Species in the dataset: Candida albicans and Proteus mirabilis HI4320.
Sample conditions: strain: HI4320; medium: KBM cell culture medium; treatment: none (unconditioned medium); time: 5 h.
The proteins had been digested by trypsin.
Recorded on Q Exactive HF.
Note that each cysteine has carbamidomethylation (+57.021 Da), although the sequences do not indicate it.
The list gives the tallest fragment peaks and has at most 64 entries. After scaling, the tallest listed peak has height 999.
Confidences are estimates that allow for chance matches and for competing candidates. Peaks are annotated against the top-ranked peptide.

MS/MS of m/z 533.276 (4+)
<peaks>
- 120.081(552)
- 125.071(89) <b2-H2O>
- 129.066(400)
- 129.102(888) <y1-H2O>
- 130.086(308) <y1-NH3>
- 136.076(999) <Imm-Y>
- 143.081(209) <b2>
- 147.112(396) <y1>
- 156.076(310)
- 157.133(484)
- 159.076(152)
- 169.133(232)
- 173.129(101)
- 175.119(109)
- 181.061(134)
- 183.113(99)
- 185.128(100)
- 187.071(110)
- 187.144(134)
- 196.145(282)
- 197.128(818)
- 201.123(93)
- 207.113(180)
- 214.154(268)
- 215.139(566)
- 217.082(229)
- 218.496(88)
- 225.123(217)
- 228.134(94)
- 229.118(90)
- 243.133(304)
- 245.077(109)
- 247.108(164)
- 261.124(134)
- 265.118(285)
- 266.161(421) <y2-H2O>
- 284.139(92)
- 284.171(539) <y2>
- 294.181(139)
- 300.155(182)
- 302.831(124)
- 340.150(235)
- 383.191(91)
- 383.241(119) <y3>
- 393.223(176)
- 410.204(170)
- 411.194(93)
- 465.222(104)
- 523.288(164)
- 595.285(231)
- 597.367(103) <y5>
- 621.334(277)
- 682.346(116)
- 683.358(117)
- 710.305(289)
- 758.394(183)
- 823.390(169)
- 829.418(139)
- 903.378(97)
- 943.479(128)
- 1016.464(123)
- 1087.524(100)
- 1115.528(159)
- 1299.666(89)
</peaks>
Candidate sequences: {"AAIEYAIDNDRDSVTLVHK": "90%"}
Modified residues: none
Chemical formula: C92H148N26O32
Calculated mass: 2129.0753 Da
Backbone bonds with an ion: 5 of 18
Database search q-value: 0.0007
Protein's organism: Proteus mirabilis
Measured neutral mass: 2129.075 Da
Stretches of unproven order: I3-V14, T15-L16